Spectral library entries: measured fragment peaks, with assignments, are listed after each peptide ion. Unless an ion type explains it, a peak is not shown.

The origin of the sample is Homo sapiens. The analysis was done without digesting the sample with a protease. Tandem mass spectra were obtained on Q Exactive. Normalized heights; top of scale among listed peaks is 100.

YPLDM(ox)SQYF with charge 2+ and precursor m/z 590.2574
136.076 100 imm. Y
166.086 42 y1
233.129 5 a2
261.124 6 b2
326.170 8 int(PLD)
329.151 14 y2
363.133 6 int(M(ox)SQ)
473.207 6 int(PLDM(ox))
489.237 6 b4
636.270 11 b5
723.302 7 b6
787.359 7 b7-CH4SO
833.354 14 b7-H2O
851.361 22 b7
Confidence: 0.99

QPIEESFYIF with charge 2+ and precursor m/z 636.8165
136.076 100 imm. Y
166.086 75 y1
183.150 6 int(PI-CO)
211.145 7 int(PI)
226.119 10 b2
243.135 10 int(IE)
279.170 23 y2
322.176 8 b3-NH3
339.204 8 b3
340.187 10 int(PIE)
372.177 10 int(IEE)
451.220 27 b4-NH3
469.228 24 int(PIEE)
556.264 10 int(PIEES)
580.263 36 b5-NH3
597.294 7 b5
666.310 12 b6-H2O
667.295 17 b6-NH3
684.324 30 b6
803.392 11 a7
813.376 89 b7-H2O
831.390 60 b7
976.438 55 b8-H2O
994.453 43 b8
Confidence: 0.99

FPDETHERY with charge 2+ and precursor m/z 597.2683
136.076 4 imm. Y
213.087 5 int(PD)
217.134 6 a2
245.128 2 b2
302.646 1 y4 2+
338.181 2 y2
342.131 4 int(PDE)
353.170 1 y5 2+
360.157 3 b3
408.687 2 y6-H2O 2+
467.226 4 y3
475.205 5 y7 2+
489.201 2 b4
506.727 3 b8 2+
604.283 12 y4
705.331 12 y5
834.376 17 y6
932.378 3 y7-NH3
949.402 43 y7
1028.446 7 y8-H2O
1046.451 100 y8
1193.529 37 p
Confidence: 0.99

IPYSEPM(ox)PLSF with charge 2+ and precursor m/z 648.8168
136.076 2 imm. Y
166.086 15 y1
183.149 22 a2
201.124 2 int(LS)
211.144 10 b2
233.129 2 int(PY-CO)
235.107 2 y2-H2O
245.095 12 int(PM(ox))
253.118 18 y2
261.124 2 int(PY)
280.166 5 int(PLS-H2O)
298.176 10 int(PLS)
358.180 3 int(M(ox)PL)
374.207 1 b3
445.245 5 y4-H2O
455.233 6 int(PM(ox)PL)
461.169 1 int(SEPM(ox))
461.239 2 b4
463.255 9 y4
477.198 7 int(PYSE)
542.265 3 int(PM(ox)PLS)
572.272 7 b5-H2O
574.251 2 int(PYSEP)
590.282 28 b5
687.334 21 b6
707.339 1 y6
721.287 9 int(PYSEPM(ox))
770.371 13 b7-CH4SO
806.376 4 a7
816.355 5 b7-H2O
834.370 100 b7
867.422 1 b8-CH4SO
931.422 4 b8
980.515 2 b9-CH4SO
1016.514 2 a9
1044.508 5 b9
1113.525 1 b10-H2O
Confidence: 0.98

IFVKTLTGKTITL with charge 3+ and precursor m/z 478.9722
132.102 47 y1
215.139 26 y2-H2O
219.149 48 int(FV-CO)
228.171 38 int(VK)
233.148 30 y2
233.165 100 a2
247.143 15 int(FV)
261.160 62 b2
287.172 17 int(TGK)
329.219 9 int(VKT)
375.240 9 int(FVK)
388.217 11 int(TGKT)
400.256 16 int(LTGK)
476.286 14 int(FVKT)
571.364 15 b5-H2O
589.371 25 b5
614.391 21 y6-H2O
632.397 48 y6
684.445 11 b6-H2O
702.456 10 b6
715.434 49 y7-H2O
733.445 61 y7
829.513 10 y8-NH3
846.530 39 y8
929.563 34 y9-H2O
947.573 83 y9
1057.659 17 y10-H2O
1061.664 14 a10
1071.659 20 b10-H2O
1075.664 77 y10
1089.669 38 b10
1174.735 26 y11
1303.799 20 b12
1321.803 32 y12
Confidence: 0.99